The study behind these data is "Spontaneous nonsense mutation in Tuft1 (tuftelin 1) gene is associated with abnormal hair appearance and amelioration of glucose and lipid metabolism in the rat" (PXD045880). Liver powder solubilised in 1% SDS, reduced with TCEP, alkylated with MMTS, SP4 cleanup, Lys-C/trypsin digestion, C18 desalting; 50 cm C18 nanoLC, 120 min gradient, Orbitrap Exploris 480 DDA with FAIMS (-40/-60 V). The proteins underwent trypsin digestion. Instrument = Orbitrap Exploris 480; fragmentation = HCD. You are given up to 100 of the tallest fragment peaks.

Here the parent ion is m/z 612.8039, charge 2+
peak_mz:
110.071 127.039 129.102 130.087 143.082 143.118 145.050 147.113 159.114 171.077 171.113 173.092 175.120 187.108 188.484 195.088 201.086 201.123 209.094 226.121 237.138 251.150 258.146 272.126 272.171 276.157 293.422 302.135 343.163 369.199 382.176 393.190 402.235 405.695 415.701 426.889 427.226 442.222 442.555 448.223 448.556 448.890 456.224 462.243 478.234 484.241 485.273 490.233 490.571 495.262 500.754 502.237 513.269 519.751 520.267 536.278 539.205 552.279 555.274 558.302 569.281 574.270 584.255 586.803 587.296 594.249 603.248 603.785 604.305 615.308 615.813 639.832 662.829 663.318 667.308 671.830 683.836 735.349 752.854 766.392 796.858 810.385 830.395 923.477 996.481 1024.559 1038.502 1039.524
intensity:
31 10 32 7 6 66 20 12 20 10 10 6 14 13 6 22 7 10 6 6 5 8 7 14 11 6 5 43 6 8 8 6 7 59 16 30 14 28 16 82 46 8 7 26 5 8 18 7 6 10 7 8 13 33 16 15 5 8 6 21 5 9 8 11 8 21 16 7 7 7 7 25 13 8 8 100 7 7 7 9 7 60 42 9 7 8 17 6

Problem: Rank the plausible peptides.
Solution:
- SVDIHDSAQPR - confident, 99%

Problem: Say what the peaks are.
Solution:
| m/z | ion |
|---|---|
| 810.385 | y7 |
| 405.695 | y7(2+) |
| 302.135 | b3 |
| 519.751 | y9(2+) |
| 110.071 | Imm-H |
| 462.243 | y8(2+) |
| 558.302 | y5 |
| 159.114 | a2 |
| 1038.502 | y9 |
| 175.120 | y1 |
| 187.108 | b2 |
| 272.171 | y2 |
| 923.477 | y8 |
| 552.279 | b5 |
| 667.308 | b6 |
| 603.785 | prec-H2O(2+) |
| 569.281 | y10(2+) |